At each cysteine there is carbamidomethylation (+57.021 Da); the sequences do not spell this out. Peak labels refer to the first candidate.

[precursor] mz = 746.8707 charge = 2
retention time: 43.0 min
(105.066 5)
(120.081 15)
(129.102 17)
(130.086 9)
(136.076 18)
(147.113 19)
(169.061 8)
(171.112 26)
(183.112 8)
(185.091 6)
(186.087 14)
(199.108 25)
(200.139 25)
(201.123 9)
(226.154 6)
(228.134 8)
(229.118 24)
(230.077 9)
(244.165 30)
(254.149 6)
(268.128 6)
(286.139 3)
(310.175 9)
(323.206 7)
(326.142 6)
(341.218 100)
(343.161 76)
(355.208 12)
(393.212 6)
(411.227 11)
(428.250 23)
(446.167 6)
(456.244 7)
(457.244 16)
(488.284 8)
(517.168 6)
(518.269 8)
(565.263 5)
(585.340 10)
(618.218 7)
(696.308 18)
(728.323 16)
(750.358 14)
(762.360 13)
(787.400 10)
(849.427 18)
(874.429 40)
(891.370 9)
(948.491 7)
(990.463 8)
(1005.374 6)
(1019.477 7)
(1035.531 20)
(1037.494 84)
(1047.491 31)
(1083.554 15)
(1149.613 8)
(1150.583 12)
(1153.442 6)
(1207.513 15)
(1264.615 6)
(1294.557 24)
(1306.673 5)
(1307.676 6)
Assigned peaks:
  147.113 y1 +K
  310.175 y2 +Y
  457.244 y3 +F
  585.340 y4 +K
  787.400 y6 +SD
  874.429 y7 +S
  1037.494 y8 +Y
  1150.583 y9 +I
  1264.615 y10 +N
  229.118 b2 +LD
  343.161 b3 +N
  456.244 b4 +I
  129.102 y1-H2O
  130.086 y1-NH3
  891.370 b8-NH3
  1019.477 b9-NH3
  201.123 a2
  428.250 a4
  120.081 F immonium
  136.076 Y immonium
Suggested sequence: LDNIYSSDKFYK
Estimated probability: 99%
PTMs: none
Theoretical neutral mass: 1491.7246 Da
Precursor error: +1.5 ppm
Intensity explained: 41%
Protein: Apolipoprotein B-100 (APOB, P04114)
Protein positions: 1770-1781
Precursor neutral mass: 1491.727 Da
Order taken from the database: L1-D2, S7-D8
Likely also present: TPSCGDICNFPPK, charge 2, m/z 746.83; its peaks: b2 199.108, y2 244.165, b3 286.139, y3 341.218, b4 446.167, y4 488.284, b6 618.218, y6 762.360, b9 1005.374, y9 1047.491, y11 1294.557

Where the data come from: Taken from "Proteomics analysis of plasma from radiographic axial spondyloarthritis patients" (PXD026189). Organism: Homo sapiens. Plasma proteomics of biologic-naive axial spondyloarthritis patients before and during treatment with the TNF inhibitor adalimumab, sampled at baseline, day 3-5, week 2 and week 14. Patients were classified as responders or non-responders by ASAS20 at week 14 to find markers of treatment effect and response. Protease: trypsin. Instrument | Q Exactive HF.